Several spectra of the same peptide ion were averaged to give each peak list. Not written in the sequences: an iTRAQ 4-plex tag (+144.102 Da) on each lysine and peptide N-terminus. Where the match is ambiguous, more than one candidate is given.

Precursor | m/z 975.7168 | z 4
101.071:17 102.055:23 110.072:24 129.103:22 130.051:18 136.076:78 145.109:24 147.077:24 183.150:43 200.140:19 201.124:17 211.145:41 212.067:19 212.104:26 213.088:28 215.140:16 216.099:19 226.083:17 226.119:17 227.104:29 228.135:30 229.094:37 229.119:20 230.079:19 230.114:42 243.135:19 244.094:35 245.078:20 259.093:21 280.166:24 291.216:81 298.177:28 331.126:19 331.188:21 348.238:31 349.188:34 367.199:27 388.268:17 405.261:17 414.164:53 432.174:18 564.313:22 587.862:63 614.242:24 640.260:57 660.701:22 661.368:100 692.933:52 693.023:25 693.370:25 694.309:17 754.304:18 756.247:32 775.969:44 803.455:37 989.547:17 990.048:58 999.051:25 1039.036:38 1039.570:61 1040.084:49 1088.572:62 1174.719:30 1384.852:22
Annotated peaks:
147.077	y1 +Q
756.247	y6
803.455	b5
1174.719	b7 +VK
587.862	b7++
1384.852	b9 +PL
692.933	b9++
1039.036	b15++
693.023	b15+++
1088.572	b16++ +V
130.051	y1-NH3
244.094	y2-H2O
245.078	y2-NH3
331.126	y3-H3PO4
432.174	y4-H3PO4
775.969	b11-H3PO4++
990.048	b15-H3PO4++
1039.570	b16-H3PO4++
280.166	PLS-H2O internal
298.177	PLS internal
101.071	imm. Q
102.055	imm. E
145.109	cleaved tag
1040.084	b16-H3PO4++ M+1
Hits: {"KSPSDVKPLPS[+79.9663]PDTDVPLSSVEIENPETS[+79.9663]DQ": "fair", "KSPSDVKPLPS[+79.9663]PDTDVPLSSVEIENPET[+79.9663]SDQ": "speculative"}

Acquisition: organism=Plasmodium falciparum. MS/MS fragmentation: HCD.